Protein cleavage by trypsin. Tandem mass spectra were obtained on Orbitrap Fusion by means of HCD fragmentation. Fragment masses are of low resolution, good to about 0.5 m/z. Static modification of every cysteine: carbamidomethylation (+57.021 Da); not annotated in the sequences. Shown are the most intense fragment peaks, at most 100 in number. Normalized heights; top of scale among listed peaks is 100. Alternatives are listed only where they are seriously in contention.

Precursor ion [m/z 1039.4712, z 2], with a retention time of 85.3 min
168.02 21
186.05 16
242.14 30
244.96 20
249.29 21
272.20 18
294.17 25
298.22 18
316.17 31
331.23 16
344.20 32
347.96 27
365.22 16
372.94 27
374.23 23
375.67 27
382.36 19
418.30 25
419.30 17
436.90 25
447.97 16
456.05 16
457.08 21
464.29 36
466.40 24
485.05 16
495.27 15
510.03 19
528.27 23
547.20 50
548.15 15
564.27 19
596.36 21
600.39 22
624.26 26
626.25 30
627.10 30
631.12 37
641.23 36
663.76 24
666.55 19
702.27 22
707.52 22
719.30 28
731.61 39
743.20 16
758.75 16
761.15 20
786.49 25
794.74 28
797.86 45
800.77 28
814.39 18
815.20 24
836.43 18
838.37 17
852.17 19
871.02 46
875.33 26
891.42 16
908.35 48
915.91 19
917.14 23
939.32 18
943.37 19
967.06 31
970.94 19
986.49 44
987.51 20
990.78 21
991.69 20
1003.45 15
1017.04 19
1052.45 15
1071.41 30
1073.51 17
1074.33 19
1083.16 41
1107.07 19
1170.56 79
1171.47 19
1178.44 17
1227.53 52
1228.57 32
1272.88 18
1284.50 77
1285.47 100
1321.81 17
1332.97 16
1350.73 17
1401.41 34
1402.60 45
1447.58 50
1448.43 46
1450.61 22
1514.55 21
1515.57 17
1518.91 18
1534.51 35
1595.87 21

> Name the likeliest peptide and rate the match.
{"DEQGNSYGGPSYYIESALK": "very strong"}

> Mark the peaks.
{"242.14": "y2-18", "244.96": "b2", "331.23": "y3", "372.94": "b3", "418.30": "y4", "547.20": "y5", "548.15": "y5 iso1", "631.12": "b6", "908.35": "b9 or y17-18(2+)", "986.49": "y8", "987.51": "y8 iso1", "1073.51": "y9", "1074.33": "b11-18", "1170.56": "y10", "1171.47": "y10 iso1", "1227.53": "y11", "1228.57": "y11 iso1", "1284.50": "y12", "1401.41": "b13-17", "1447.58": "y13", "1448.43": "y13 iso1", "1514.55": "b14-17", "1515.57": "b14-17 iso1", "1534.51": "y14"}